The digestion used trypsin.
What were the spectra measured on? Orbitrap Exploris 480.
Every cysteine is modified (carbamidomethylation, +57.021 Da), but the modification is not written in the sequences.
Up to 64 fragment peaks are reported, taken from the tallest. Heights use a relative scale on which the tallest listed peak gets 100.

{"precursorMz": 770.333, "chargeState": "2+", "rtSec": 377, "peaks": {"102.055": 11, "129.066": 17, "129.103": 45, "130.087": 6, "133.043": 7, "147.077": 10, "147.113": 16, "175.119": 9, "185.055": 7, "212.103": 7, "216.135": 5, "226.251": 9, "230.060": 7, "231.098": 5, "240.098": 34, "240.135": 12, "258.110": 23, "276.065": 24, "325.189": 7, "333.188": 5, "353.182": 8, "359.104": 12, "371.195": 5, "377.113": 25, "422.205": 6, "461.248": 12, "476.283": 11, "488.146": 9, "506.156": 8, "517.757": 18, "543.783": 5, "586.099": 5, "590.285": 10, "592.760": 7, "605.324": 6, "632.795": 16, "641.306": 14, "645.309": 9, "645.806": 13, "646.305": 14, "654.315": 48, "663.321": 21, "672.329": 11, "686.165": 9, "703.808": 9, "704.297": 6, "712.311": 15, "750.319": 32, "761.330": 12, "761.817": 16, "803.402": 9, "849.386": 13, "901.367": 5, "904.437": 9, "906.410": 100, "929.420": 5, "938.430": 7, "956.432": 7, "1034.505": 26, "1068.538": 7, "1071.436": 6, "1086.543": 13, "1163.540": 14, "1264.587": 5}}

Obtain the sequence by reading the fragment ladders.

The precursor has m/z 770.333 and charge 2+, which gives a neutral mass of 1538.651 Da.

y ions: C-terminus first, starting mass water plus a proton (19.018):
y1 175.119: +156.101 = R
y3 333.188: +158.069 = perhaps A + S, or G + T (order unknown)
y4 461.248: +128.060 = Q
y5 590.285: +129.037 = E
y6 750.319: +160.034 = C(+57.02)
y7 849.386: +99.067 = V
y8 906.410: +57.024 = G
y9 1034.505: +128.095 = K
y10 1163.540: +129.035 = E
y11 1264.587: +101.047 = T
Last y ion to MH+: 275.07 = perhaps C(+57.02) + D (order unknown)

Starting from a proton (1.007), the b series reads from the N-terminus:
b2 276.065: +275.058 = perhaps C(+57.02) + D (order unknown)
b3 377.113: +101.048 = T
b4 506.156: +129.043 = E

These singly charged ions give only part of the sequence: [gap 275.058]TEKGVCEQ[gap 158.069]R.

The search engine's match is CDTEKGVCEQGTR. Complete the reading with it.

C[Carbamidomethyl]D weighs 275.058, for the gap of 275.058.
GT weighs 158.069, for the gap of 158.069.
Calculated mass 1538.645 Da; observed 1538.651 Da.

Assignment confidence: 0.99
Fragment assignments:
imm. E 102.055
a1 133.043
y1 175.119
int. TE 231.098
int. EQ-H2O 240.098
int. EQ 258.110
b2 276.065
y3 333.188
b3-H2O 359.104
b3 377.113
y4 461.248
b4-H2O 488.146
b4 506.156
y9++ 517.757
y5 590.285
y11++ 632.795
y6 750.319
precursor-H2O++ 761.330
precursor-NH3++ 761.817
y7 849.386
y8 906.410
y9 1034.505
y10 1163.540
y11 1264.587